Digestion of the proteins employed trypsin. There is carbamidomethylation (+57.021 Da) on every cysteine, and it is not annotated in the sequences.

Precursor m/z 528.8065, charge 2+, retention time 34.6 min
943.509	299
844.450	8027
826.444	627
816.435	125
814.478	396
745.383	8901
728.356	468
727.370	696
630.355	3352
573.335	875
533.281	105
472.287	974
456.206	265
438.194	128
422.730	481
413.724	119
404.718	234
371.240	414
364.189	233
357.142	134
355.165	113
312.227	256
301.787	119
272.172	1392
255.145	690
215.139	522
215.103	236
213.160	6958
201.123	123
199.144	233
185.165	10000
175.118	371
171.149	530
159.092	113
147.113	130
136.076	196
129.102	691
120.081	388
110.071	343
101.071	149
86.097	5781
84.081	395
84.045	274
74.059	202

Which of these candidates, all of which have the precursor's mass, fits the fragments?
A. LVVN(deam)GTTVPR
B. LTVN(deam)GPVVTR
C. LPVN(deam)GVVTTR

A fits best.

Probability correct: 99%
Peak identities: 175.12 (y_1+); 272.17 (y_2+); 371.24 (y_3+); 472.29 (y_4+); 573.34 (y_5+); 630.36 (y_6+); 745.38 (y_7+); 844.45 (y_8+); 422.73 (y_8++); 213.16 (b_2+); 312.23 (b_3+); 255.15 (y_2-NH3+); 727.37 (y_7-H2O+); 728.36 (y_7-NH3+); 364.19 (y_7-H2O++); 826.44 (y_8-H2O+); 413.72 (y_8-H2O++); 185.17 (a_2+); 171.15 (VV-CO internal); 199.14 (VV internal); 201.12 (TV internal); 215.10 (VN(deam) internal); 74.06 (imm(T)); 86.10 (imm(L/I))